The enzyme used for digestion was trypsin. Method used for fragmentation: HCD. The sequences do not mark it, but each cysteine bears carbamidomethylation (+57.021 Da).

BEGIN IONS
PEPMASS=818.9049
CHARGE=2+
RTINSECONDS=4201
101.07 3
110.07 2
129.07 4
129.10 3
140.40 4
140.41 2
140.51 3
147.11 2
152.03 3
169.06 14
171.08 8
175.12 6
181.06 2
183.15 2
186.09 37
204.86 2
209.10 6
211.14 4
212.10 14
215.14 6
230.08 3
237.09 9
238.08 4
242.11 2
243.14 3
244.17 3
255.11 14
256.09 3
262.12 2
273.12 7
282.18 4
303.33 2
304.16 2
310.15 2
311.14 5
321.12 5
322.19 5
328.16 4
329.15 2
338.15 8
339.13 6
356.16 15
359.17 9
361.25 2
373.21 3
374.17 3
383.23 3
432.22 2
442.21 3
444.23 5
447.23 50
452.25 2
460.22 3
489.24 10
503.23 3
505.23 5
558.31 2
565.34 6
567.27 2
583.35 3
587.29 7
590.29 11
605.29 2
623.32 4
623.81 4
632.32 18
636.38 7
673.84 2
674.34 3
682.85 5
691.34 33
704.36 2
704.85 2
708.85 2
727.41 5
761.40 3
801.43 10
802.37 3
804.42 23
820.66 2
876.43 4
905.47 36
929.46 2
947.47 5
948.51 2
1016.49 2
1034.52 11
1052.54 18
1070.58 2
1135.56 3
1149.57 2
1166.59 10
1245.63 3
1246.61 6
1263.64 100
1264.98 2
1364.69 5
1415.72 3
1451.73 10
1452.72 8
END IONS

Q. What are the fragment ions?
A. 175.12 [y_1 +R]; 304.16 [y_2 +E]; 432.22 [y_3 +Q]; 489.24 [y_4 +G]; 590.29 [y_5 +T]; 691.34 [y_6 +T]; 804.42 [y_7 +L]; 905.47 [y_8 +T]; 1052.54 [y_9 +F]; 1166.59 [y_10 +N]; 1263.64 [y_11 +P]; 632.32 [y_11++]; 1364.69 [y_12 +T]; 682.85 [y_12++]; 186.09 [b_2 +GQ]; 273.12 [b_3 +S]; 374.17 [b_4 +T]; 444.23 [y_8-H2O++]; 1245.63 [y_11-H2O]; 1246.61 [y_11-NH3]; 623.32 [y_11-H2O++]; 623.81 [y_11-NH3++]; 673.84 [y_12-H2O++]; 169.06 [b_2-NH3]; 255.11 [b_3-H2O]; 256.09 [b_3-NH3]; 356.16 [b_4-H2O]; 212.10 [int(PN)]; 215.14 [int(TL)]; 262.12 [int(NF)]; 359.17 [int(PNF)]; 373.21 [int(LTTG)]; 460.22 [int(TPNF)]; 101.07 [Imm-Q]; 674.34 [y_12-H2O++ 13C]

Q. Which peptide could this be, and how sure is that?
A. GQSTPNFTLTTGQER
Certainty: 99%

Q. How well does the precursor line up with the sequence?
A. Theoretical m/z 818.8999; mass error +6.1 ppm.